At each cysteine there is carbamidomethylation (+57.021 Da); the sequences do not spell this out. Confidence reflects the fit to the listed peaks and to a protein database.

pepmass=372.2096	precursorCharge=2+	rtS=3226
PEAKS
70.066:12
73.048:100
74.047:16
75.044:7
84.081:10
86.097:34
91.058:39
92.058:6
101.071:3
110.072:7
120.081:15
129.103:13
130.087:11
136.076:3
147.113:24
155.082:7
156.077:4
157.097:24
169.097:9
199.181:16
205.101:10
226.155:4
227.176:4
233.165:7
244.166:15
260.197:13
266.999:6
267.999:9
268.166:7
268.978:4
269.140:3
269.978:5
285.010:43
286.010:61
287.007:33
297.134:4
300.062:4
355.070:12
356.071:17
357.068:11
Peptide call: TMPGLPK
Estimated confidence: 0.85
PTMs: none | Formula: C33H58N8O9S | Monoisotopic mass: 742.4047 Da | Precursor mass error: -0.1 ppm | Share of listed intensity explained: 21% | Cleavages seen: 2 of 6 | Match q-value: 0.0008 | Observed mass: 742.405 Da | Residues whose order the peaks leave open: T1-L5
Identified fragments:
- P immonium, 70.07
- K-NH3 immonium, 84.08
- L/I immonium, 86.10
- y1-H2O, 129.10
- y1-NH3, 130.09
- y1, 147.11
- a2, 205.10
- y2-H2O, 226.16
- y2, 244.17

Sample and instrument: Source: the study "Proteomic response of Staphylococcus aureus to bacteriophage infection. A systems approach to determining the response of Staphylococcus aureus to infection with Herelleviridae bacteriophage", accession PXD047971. The analysed material came from Staphylococcus aureus. Recorded for this sample: strain: SA191REV (sequence type 239); material: cells; medium: LB. The digest was prepared with trypsin. Analysis was carried out on Q Exactive HF.